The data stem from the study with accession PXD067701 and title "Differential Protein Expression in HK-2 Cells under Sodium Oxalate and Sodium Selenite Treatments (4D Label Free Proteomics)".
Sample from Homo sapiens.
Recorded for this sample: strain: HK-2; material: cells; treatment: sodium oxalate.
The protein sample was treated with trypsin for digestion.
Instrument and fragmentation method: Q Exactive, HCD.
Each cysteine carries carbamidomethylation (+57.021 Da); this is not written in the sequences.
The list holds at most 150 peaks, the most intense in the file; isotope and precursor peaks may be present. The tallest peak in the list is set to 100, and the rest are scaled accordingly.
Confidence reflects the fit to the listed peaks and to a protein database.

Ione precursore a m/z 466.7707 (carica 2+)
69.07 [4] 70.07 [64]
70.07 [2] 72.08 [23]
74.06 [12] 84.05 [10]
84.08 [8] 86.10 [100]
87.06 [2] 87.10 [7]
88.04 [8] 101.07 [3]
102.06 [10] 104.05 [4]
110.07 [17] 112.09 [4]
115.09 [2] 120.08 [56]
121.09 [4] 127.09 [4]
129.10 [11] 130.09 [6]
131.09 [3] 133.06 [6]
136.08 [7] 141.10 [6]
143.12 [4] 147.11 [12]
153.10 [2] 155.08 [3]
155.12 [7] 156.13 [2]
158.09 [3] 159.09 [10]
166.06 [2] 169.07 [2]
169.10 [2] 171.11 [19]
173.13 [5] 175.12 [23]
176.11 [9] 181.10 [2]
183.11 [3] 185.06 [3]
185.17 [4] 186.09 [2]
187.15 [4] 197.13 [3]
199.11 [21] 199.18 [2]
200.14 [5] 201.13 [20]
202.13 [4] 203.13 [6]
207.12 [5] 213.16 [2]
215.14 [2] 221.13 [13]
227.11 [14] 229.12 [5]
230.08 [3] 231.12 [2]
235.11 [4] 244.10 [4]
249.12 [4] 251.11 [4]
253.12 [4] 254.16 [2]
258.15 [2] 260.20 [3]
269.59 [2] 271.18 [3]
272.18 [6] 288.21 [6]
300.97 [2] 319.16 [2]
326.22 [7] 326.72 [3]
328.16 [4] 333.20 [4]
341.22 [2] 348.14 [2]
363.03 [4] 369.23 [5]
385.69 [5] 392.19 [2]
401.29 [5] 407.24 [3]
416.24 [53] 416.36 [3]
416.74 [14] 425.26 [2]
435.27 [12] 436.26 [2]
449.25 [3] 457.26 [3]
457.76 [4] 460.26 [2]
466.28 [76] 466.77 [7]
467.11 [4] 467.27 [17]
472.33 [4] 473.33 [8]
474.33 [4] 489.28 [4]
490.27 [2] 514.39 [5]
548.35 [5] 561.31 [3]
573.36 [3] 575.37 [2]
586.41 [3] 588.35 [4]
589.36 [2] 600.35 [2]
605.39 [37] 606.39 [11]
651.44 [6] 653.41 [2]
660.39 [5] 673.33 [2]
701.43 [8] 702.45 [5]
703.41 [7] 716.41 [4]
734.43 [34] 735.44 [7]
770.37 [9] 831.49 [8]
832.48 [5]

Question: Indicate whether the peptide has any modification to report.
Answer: None to report.

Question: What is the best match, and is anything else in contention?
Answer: TPEGIFLR, 99%

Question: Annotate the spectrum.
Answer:
| m/z | ion |
|---|---|
| 70.07 | Imm-P |
| 74.06 | a1 |
| 84.05 | Imm-E-H2O |
| 86.10 | Imm-L/I |
| 87.10 | Imm-L/I 13C |
| 102.06 | Imm-E |
| 112.09 | Imm-R-NH3 |
| 120.08 | Imm-F |
| 121.09 | Imm-F 13C |
| 158.09 | y1-NH3 |
| 171.11 | a2 |
| 175.12 | y1 |
| 181.10 | b2-H2O |
| 199.11 | b2 |
| 227.11 | int(PE) |
| 288.21 | y2 |
| 328.16 | b3 |
| 407.24 | y7-H2O++ |
| 416.24 | y7++ |
| 416.74 | y7++ 13C |
| 435.27 | y3 |
| 457.76 | precursor-H2O++ |
| 466.77 | precursor++ |
| 588.35 | y5-NH3 |
| 589.36 | y5-NH3 13C |
| 605.39 | y5 |
| 606.39 | y5 13C |
| 716.41 | y6-H2O |
| 734.43 | y6 |
| 735.44 | y6 13C |
| 831.49 | y7 |

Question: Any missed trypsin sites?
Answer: Missed sites: 0.

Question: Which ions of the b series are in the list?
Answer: b2 and b3.

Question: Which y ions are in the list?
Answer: y1, y2, y3, y5, y6 and y7.

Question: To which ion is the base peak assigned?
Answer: m/z 86.10 is assigned as Imm-L/I, that is, the immonium ion of leucine or isoleucine.